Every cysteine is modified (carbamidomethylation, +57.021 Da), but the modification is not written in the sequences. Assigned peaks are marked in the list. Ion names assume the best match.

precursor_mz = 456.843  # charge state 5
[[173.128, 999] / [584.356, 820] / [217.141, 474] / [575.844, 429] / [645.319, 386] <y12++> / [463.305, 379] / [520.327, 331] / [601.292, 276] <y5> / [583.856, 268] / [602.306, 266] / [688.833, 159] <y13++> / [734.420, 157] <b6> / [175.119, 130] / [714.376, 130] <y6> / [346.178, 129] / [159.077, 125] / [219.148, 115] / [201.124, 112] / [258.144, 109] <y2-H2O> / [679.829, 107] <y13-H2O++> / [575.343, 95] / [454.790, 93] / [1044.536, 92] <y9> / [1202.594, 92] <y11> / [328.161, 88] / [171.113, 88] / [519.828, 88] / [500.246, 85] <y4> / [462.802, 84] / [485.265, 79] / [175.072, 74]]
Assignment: LKFPTFVASSGTSDKITHSEK [90%]
Monoisotopic mass: 2279.1798 Da | Explained intensity: 23% | Bond coverage: 8 of 20 | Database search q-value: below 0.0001 | Measured neutral mass: 2279.179 Da | Order taken from the database: L1-F6, V7-A8, G11-T12, S13-K15, H18-K21

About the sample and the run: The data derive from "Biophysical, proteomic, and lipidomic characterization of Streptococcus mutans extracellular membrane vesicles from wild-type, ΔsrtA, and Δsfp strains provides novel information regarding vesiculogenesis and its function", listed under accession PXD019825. Sample from Streptococcus mutans serotype C. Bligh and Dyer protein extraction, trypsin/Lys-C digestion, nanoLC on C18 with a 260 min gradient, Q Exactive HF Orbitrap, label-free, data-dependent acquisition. Recorded for this sample: material: cytoplasmic membrane; medium: Terleckyj defined medium; genotype: srtA deletion. Peptides were generated by digestion with trypsin. The spectra were recorded on Q Exactive HF.